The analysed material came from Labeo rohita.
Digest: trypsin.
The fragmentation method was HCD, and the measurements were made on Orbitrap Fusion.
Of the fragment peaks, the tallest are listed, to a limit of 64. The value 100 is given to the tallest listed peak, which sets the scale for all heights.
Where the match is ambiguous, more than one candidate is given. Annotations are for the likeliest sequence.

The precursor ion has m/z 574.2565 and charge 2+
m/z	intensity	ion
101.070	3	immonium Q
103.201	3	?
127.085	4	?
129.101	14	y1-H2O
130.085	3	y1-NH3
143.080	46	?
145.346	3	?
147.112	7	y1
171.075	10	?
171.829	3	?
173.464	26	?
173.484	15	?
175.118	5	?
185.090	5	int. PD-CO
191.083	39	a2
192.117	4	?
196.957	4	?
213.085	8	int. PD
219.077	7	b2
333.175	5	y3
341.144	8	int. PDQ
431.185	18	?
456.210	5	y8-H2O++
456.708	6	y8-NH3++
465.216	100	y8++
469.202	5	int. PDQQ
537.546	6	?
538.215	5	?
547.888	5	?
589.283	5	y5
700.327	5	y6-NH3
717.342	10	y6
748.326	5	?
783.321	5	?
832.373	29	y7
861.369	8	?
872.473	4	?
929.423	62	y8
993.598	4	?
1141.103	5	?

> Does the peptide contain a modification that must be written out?
None.

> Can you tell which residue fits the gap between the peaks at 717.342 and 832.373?
The match is aspartate (D): gap 115.031, residue mass 115.027.

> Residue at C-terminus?
K (lysine).

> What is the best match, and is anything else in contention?
- SMPDQQQGEK (0.99)

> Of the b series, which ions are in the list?
b2.

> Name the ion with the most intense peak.
The identity of the m/z 465.216 peak is y8++: the last 8 residues (PDQQQGEK), charge 2+.

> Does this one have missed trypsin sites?
Missed cleavages: none.

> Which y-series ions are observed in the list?
y1, y3, y5, y6, y7 and y8.